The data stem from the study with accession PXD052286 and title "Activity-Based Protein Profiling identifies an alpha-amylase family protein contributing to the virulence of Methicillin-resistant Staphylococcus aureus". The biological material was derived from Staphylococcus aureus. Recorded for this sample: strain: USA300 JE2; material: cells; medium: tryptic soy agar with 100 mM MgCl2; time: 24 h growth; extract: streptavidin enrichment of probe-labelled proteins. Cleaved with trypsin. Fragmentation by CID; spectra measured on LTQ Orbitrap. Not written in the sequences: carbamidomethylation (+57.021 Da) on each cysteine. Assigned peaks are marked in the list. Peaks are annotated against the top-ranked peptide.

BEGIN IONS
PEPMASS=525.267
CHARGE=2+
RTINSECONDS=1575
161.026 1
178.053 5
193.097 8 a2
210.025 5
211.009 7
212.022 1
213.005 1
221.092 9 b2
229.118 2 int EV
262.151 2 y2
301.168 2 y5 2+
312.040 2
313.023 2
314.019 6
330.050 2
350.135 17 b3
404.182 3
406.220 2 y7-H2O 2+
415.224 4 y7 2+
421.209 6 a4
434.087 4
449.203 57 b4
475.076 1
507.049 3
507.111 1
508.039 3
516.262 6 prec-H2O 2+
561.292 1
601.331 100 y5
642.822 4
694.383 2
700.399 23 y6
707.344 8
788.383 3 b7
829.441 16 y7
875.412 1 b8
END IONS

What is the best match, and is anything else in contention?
{"GYEVPELSR": "99%"}

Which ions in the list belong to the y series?
y2, y5, y6 and y7.